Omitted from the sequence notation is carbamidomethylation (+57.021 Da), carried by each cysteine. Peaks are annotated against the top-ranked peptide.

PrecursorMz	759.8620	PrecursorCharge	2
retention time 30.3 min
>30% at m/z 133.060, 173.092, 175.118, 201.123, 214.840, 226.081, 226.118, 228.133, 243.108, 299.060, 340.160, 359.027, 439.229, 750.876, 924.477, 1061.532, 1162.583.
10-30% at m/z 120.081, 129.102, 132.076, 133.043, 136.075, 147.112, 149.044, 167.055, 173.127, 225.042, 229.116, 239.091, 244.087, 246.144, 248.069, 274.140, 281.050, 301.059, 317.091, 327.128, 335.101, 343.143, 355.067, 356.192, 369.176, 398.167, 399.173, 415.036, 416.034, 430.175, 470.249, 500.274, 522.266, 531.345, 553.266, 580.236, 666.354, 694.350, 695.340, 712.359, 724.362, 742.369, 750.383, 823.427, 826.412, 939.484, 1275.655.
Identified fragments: 133.060 = y1 +N | 246.144 = y2 +L | 580.236 = y5 +SCS | 173.092 = b2 +TA | 274.140 = b3 +T | 712.359 = b7 | 826.412 = b8 +N | 939.484 = b9 +I | 228.133 = y2-H2O | 229.116 = y2-NH3 | 694.350 = b7-H2O | 695.340 = b7-NH3 | 133.043 = Imm-C(cam)
Interpretation: TATPQNVNISCSLN, near certain
PTMs: only the fixed ones
Chemical formula: C61H103N19O24S
Calculated mass: 1517.7144 Da
Precursor mass error: -3.3 ppm
Cleavages seen: 7 of 13
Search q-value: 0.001
From protein: Protein-glutamine gamma-glutamyltransferase 4 (Tgm4, Q8BZH1)
Position in protein: 484-497
Measured neutral mass: 1517.709 Da
Residues whose order the peaks leave open: T1-A2, P4-V7, S10-S12

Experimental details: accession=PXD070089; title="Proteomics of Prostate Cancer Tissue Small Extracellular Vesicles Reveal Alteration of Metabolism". Sample origin: Mus musculus. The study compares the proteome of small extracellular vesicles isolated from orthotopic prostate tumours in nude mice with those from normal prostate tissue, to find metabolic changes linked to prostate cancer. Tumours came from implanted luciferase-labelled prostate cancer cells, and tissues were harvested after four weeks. Conditions of this sample: material: prostate tissue small extracellular vesicles; extract: ultracentrifugation with iodixanol density cushion. enzyme=trypsin. Acquisition: HCD on Q Exactive HF.